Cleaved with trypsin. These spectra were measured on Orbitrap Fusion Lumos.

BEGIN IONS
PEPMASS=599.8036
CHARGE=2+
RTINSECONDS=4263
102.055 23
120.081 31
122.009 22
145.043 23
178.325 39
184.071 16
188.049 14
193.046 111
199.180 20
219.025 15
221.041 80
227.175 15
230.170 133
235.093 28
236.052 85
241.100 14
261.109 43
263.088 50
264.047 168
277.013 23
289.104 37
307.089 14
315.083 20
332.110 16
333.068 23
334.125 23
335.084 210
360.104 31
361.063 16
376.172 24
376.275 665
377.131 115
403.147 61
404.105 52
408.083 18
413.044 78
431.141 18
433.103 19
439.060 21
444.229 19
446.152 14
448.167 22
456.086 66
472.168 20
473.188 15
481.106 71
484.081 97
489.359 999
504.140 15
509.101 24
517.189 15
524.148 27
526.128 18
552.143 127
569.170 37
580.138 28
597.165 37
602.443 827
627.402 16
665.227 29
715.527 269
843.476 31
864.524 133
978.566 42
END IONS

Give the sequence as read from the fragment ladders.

Taking the precursor at m/z 599.8036 with its charge of 2+, we get a neutral mass of 1197.593 Da.

y series, read from the C-terminus, beginning at water plus a proton (19.018):
y1 376.275: +357.257 = K(+229.16)
y2 489.359: +113.084 = L/I
y3 602.443: +113.084 = L/I
y4 715.527: +113.084 = L/I
y5 864.524: +148.997 = C(+45.99)
y6 978.566: +114.042 = N
Gap from the last y ion to MH+: 220.03 = a gap, perhaps A + C(+45.99)

b ions in order from the N-terminus, measured from a proton (1.007):
b2 221.041: +220.034 = a gap, perhaps A + C(+45.99)
b3 335.084: +114.043 = N
b4 484.081: +148.997 = C(+45.99)
b5 597.165: +113.084 = L/I
What remains between the final b ion and the whole peptide (MH+, less water)? 583.42 = a stretch that the mass alone does not identify

Together the steps give [220.034 Da]NC(mmts)LLLK(tmt), with each open stretch written as its mass. L = Leu or Ile.

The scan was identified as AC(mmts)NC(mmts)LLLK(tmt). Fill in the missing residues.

220.034 Da is AC(mmts), whose residues add up to 220.034.
Calculated mass 1197.595 Da; observed 1197.593 Da.

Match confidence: 0.99
Annotation: 193.046 [a2], 199.180 [internal-LL-CO], 221.041 [b2], 227.175 [internal-LL], 230.170 [cleaved tag], 235.093 [internal-C(mmts)L-CO], 236.052 [internal-C(mmts)N-CO], 263.088 [internal-C(mmts)L], 264.047 [internal-C(mmts)N], 307.089 [a3], 335.084 [b3], 376.172 [internal-C(mmts)LL], 376.275 [y1], 377.131 [internal-NC(mmts)L], 413.044 [internal-C(mmts)NC(mmts)], 456.086 [a4], 484.081 [b4], 489.359 [y2], 526.128 [internal-C(mmts)NC(mmts)L], 569.170 [a5], 580.138 [b5-NH3], 597.165 [b5], 602.443 [y3], 715.527 [y4], 864.524 [y5], 978.566 [y6]